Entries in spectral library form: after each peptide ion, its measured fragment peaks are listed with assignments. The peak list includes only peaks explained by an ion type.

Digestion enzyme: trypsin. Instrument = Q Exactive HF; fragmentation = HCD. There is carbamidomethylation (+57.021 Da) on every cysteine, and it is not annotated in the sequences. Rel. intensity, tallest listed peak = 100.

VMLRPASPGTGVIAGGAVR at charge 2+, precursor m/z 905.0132
(112.087, 8) "imm. R-NH3";
(157.108, 9) "y1-H2O";
(175.119, 70) "y1";
(203.121, 18) "a2";
(231.116, 23) "b2";
(256.128, 8) "int(PAS)";
(257.160, 16) "y2-NH3";
(344.199, 7) "b3";
(442.242, 8) "y5-NH3";
(500.300, 57) "b4";
(530.305, 10) "y6";
(583.819, 8) "b12^2";
(655.364, 12) "y15^2";
(724.904, 17) "y16-NH3^2";
(733.408, 16) "y16^2";
(755.425, 20) "b7";
(789.951, 10) "y17^2";
(799.475, 7) "y9";
(896.004, 20) "parent-H2O^2";
(896.503, 49) "parent-NH3^2";
(1054.599, 47) "y12";
(1067.566, 9) "b11";
(1141.624, 11) "y13";
(1166.633, 14) "b12";
(1279.727, 9) "b13";
(1280.720, 14) "b13 13C";
(1309.723, 100) "y15";
(1350.754, 9) "b14";
(1606.902, 8) "a18";
(1634.892, 9) "b18";
(1635.901, 11) "b18 13C"
Posterior probability: 99%

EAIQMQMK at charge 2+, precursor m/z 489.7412
(101.072, 73) "imm. Q";
(102.056, 15) "a1";
(129.103, 59) "y1-H2O";
(130.087, 39) "y1-NH3";
(147.113, 51) "y1";
(173.092, 52) "a2";
(183.077, 34) "b2-H2O";
(201.088, 36) "b2";
(269.132, 25) "y4^2";
(278.153, 55) "y2";
(296.161, 18) "b3-H2O";
(388.200, 23) "y3-H2O";
(389.186, 36) "y3-NH3";
(406.210, 19) "y3";
(424.218, 13) "b4-H2O";
(537.253, 100) "y4";
(648.284, 86) "y5-NH3";
(665.311, 79) "y5";
(778.397, 30) "y6"
Posterior probability: 99%

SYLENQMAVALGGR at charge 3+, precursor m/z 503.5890
(101.071, 6) "imm. Q";
(102.055, 6) "imm. E";
(104.053, 33) "imm. M";
(136.075, 29) "imm. Y";
(143.117, 20) "int(AV-CO)";
(158.092, 17) "y1-NH3";
(171.112, 8) "int(AV)";
(175.118, 23) "y1";
(215.138, 6) "int(LE-CO)";
(223.107, 82) "a2";
(243.107, 12) "int(NQ)";
(243.133, 11) "int(LE)";
(251.101, 26) "b2";
(272.134, 17) "y3-NH3";
(289.160, 63) "y3";
(357.174, 12) "int(LEN)";
(364.184, 7) "b3";
(385.217, 8) "y4-NH3";
(402.243, 60) "y4";
(473.280, 100) "y5";
(493.228, 8) "b4";
(572.348, 64) "y6";
(607.269, 7) "b5";
(643.385, 63) "y7";
(718.303, 7) "b6-NH3";
(735.326, 21) "b6";
(774.422, 14) "y8";
(849.342, 11) "b7-NH3";
(866.365, 10) "b7"
Posterior probability: 99%

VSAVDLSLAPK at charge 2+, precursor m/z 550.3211
(129.102, 19) "y1-H2O";
(130.086, 7) "y1-NH3";
(147.112, 18) "y1";
(159.112, 70) "a2";
(169.097, 53) "b2-H2O";
(187.107, 41) "b2";
(226.155, 10) "y2-H2O";
(240.133, 83) "b3-H2O";
(244.165, 100) "y2";
(258.144, 18) "b3";
(286.139, 20) "int(AVD)";
(315.202, 37) "y3";
(373.170, 7) "int(SAVD)";
(428.286, 7) "y4";
(429.232, 6) "int(DLSL)";
(515.318, 27) "y5";
(628.398, 24) "y6";
(743.427, 87) "y7";
(842.496, 46) "y8";
(913.528, 39) "y9";
(982.559, 6) "y10-H2O";
(1000.564, 64) "y10"
Posterior probability: 99%

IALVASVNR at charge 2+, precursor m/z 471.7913
(143.118, 4) "int(VA-CO)";
(157.133, 45) "a2";
(159.076, 2) "int(AS)";
(171.112, 5) "int(VA)";
(175.119, 14) "y1";
(185.128, 69) "b2";
(185.164, 27) "int(LV-CO)";
(213.159, 8) "int(LV)";
(272.135, 7) "y2-NH3";
(284.196, 5) "int(ALV)";
(289.162, 2) "y2";
(298.211, 27) "b3";
(355.233, 4) "int(ALVA)";
(371.203, 2) "y3-NH3";
(388.229, 4) "y3";
(458.235, 2) "y4-NH3";
(475.261, 32) "y4";
(528.287, 3) "y5-H2O";
(529.273, 2) "y5-NH3";
(546.298, 100) "y5";
(645.366, 69) "y6";
(758.449, 61) "y7";
(829.487, 33) "y8"
Posterior probability: 99%